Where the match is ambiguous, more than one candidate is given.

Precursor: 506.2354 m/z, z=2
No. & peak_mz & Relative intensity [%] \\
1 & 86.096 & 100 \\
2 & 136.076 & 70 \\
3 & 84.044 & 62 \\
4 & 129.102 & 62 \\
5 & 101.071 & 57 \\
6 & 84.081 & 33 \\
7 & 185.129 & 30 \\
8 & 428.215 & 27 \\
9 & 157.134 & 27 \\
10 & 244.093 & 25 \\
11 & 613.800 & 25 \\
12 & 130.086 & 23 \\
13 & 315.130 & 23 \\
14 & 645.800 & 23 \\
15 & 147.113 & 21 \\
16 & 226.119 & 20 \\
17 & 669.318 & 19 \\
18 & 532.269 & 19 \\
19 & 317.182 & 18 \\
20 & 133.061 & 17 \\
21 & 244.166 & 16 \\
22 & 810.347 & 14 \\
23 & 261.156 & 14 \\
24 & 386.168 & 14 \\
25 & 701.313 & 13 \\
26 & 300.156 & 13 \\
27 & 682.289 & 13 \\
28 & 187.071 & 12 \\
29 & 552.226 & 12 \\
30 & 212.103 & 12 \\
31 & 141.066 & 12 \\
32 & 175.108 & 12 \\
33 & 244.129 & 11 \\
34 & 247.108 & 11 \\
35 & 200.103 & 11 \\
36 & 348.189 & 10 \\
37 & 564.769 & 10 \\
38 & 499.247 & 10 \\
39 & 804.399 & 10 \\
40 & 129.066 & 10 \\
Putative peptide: no confident match
Precursor neutral mass: 1010.456 Da

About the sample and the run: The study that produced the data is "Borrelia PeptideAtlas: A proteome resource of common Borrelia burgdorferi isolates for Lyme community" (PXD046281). Sampled organism(s): Borreliella burgdorferi.